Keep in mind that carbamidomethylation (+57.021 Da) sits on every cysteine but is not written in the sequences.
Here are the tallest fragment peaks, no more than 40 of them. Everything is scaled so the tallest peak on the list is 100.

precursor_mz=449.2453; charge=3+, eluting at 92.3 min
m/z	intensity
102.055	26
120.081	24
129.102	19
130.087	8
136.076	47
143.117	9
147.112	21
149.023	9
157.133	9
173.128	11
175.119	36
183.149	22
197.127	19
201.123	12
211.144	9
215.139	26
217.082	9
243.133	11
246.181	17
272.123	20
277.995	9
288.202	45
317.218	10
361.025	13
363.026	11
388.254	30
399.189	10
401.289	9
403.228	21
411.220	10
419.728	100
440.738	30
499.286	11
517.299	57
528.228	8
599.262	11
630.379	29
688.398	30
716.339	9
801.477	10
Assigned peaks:
- 147.112: y(1)
- 246.181: y(2)
- 317.218: y(3)
- 388.254: y(4)
- 517.299: y(5)
- 630.379: y(6)
- 716.339: b(7)
- 129.102: y(1)-H2O
- 130.087: y(1)-NH3
- 499.286: y(5)-H2O
- 272.123: internal EAA
- 102.055: E immonium
Match: VSITDEAIEAAVK
Certainty: 99%
Alternative assignments: n/a
Elemental formula: C58H100N14O22
Protein match: ClpC (BATR1942_19040, A0ABN3ZFB9)
Residues: 364-376
Residues the ladder does not order: V1-A7

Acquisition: The sample derives from Bacillus atrophaeus ATCC 9372. Sample details: strain: ATCC 9372; material: spores; extract: SDS-PAGE single band, trypsin digest. Enzymatic digestion was performed using trypsin. The spectra were recorded on Q Exactive HF.